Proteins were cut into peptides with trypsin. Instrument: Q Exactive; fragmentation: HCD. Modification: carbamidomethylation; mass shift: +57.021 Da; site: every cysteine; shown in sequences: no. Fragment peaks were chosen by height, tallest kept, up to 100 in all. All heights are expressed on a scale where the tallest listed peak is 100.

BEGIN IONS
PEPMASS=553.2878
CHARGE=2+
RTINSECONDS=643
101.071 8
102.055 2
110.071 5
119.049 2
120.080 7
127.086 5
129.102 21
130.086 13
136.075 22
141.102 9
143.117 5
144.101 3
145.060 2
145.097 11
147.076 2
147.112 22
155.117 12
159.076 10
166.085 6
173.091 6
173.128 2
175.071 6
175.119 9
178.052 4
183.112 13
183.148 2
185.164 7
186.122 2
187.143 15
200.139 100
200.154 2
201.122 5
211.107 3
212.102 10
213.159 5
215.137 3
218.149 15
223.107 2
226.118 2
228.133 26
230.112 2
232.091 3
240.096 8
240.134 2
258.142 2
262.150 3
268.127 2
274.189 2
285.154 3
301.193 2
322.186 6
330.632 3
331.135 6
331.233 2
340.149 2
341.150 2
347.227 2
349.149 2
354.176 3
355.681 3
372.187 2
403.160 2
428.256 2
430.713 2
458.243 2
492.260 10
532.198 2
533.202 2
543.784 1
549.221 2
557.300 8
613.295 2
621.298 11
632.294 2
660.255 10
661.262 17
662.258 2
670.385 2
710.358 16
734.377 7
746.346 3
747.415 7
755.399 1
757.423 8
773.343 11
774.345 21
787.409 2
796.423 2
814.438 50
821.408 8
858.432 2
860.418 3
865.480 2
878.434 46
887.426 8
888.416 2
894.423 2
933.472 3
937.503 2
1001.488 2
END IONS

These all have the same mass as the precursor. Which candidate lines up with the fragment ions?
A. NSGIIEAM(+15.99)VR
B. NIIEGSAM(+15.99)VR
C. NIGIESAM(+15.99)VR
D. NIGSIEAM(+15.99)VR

D, peptide NIGSIEAM(+15.99)VR. Matched b and y fragment ions: 6 for A, 5 for B, 7 for C and 10 for D.

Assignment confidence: firm
Ions assigned:
102.06: immonium E
175.12: y1
200.14: a2
211.11: b2-NH3
228.13: b2
240.13: internal-IGS-H2O
258.14: internal-IGS
268.13: b3-NH3
274.19: y2
285.15: b3
354.18: b4-H2O
372.19: b4
428.26: y4-CH4SO
430.71: y8-H2O^2
492.26: y4
557.30: y5-CH4SO
621.30: y5
670.39: y6-CH4SO
734.38: y6
814.44: y8-CH4SO
821.41: y7
860.42: y8-H2O
878.43: y8